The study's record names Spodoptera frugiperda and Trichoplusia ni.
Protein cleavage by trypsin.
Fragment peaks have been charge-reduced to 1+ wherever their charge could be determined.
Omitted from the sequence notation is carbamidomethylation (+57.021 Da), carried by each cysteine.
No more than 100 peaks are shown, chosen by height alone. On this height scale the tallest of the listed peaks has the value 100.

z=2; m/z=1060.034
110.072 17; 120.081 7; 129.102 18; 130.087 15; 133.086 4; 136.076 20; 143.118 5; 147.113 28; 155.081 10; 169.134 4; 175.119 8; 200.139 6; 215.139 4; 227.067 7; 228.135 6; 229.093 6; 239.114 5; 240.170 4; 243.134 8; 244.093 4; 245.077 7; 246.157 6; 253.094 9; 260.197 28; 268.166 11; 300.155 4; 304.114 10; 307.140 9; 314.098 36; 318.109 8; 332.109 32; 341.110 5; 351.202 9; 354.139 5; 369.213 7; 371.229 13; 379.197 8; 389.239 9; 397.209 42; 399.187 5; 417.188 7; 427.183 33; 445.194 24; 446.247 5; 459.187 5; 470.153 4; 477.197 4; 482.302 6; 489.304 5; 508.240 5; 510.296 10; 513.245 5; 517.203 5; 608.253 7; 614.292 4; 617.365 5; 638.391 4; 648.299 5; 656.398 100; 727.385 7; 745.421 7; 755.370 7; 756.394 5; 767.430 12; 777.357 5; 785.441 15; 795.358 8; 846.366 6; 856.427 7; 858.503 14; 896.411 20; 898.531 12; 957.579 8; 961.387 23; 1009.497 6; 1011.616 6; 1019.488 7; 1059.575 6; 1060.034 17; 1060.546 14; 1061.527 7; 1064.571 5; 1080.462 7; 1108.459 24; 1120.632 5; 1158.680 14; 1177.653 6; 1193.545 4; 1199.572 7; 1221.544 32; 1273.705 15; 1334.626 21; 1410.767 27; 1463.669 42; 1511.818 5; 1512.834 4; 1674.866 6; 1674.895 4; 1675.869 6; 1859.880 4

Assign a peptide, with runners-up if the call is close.
#1 (ac)-SDSIYTHDFLLEPGLEIK 90%
#2 (ac)-SDSIYTHDFLLEPGIEIK 10%
These differ only by I and L, which have the same mass.

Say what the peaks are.
m/z 656.398: y6
m/z 397.209: int LEPG
m/z 1463.669: b12
m/z 314.098: b3-H2O
m/z 427.183: b4-H2O
m/z 332.109: b3
m/z 1221.544: b10
m/z 147.113: y1
m/z 260.197: y2
m/z 1410.767: y12
m/z 1108.459: b9
m/z 445.194: b4
m/z 961.387: b8
m/z 1334.626: b11
m/z 136.076: Imm-Y
m/z 129.102: y1-H2O
m/z 1060.034: prec(2+)
m/z 110.072: Imm-H
m/z 1273.705: y11
m/z 785.441: y7
m/z 130.087: y1-NH3
m/z 1158.680: y10
m/z 1060.546: prec(2+) M+1
m/z 371.229: y3-H2O
m/z 767.430: y7-H2O
m/z 898.531: y8
m/z 268.166: int PGL
m/z 510.296: int PGLEI
m/z 304.114: a3
m/z 155.081: int PG
m/z 389.239: y3
m/z 253.094: int HD
m/z 243.134: int LE
m/z 120.081: Imm-F
m/z 227.067: b2-H2O
m/z 608.253: b5
m/z 1080.462: a9
m/z 245.077: b2
m/z 1675.869: y14 M+1
m/z 1011.616: y9
m/z 846.366: b7
m/z 1674.866: y14
m/z 1511.818: y13
m/z 354.139: int THD
m/z 513.245: int HDFL
m/z 517.203: int YTHD
m/z 239.114: int TH
m/z 638.391: y6-H2O
m/z 1193.545: a10
m/z 1512.834: y13 M+1
m/z 300.155: int GLE
m/z 1859.880: b16
m/z 215.139: int LE-CO

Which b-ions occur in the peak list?
b2, b3, b4, b5, b7, b8, b9, b10, b11, b12 and b16.

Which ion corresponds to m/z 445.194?
The ion b4 gives the peak at m/z 445.194; it corresponds to the first 4 residues (SDSI), charge 1+.

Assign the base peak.
Assignment for m/z 656.398: y6, i.e. the last 6 residues (PGLEIK), charge 1+.

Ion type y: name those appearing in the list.
y1, y2, y3, y6, y7, y8, y9, y10, y11, y12, y13 and y14.